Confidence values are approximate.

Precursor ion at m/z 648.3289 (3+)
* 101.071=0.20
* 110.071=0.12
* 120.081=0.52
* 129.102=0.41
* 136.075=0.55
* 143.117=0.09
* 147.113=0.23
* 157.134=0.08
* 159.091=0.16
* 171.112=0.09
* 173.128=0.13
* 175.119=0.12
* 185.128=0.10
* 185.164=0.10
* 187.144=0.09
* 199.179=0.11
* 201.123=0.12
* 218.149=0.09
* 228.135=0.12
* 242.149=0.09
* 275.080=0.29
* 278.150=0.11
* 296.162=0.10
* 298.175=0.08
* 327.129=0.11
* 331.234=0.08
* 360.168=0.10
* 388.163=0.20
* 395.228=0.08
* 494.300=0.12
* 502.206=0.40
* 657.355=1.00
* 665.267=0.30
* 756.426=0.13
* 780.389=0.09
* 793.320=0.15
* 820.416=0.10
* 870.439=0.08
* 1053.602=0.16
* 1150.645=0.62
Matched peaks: 147.113 [y(1) +K] | 218.149 [y(2) +A] | 331.234 [y(3) +L] | 657.355 [y(7)] | 756.426 [y(8) +V] | 1053.602 [y(11) +PTV] | 1150.645 [y(12) +P] | 275.080 [b(2) +[Carbamidomethyl]-C[Carbamidomethyl]G] | 388.163 [b(3) +I] | 502.206 [b(4) +N] | 665.267 [b(5) +Y] | 793.320 [b(6) +Q] | 129.102 [y(1)-H2O] | 201.123 [y(2)-NH3] | 360.168 [a(3)] | 143.117 [GI-CO internal] | 157.134 [LA-CO internal] | 171.112 [GI internal] | 185.128 [LA internal] | 228.135 [IN internal] | 278.150 [PPT-H2O internal] | 296.162 [PPT internal] | 298.175 [PTV internal] | 327.129 [PGGD internal] | 395.228 [PPTV internal] | 494.300 [PPTVV internal] | 101.071 [immonium Q] | 136.075 [immonium Y]
Top hit: [Carbamidomethyl]-C[Carbamidomethyl]GINYQPPTVVPGGDLAK
Estimated confidence: favoured, 75%
Next best: none of these, outside chance, 25%
Measured neutral mass: 1941.965 Da

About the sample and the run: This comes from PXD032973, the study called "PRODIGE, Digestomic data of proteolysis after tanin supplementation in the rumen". Taxon: Medicago x varia. The study examines how tannin supplementation affects the fate of dietary alfalfa protein along the ruminant digestive tract, using a dynamic in vitro digester under controlled conditions. Peptides and proteins released during digestion were identified by high-resolution LC-MS/MS with label-free quantitation. Peptides were produced with trypsin as the protease.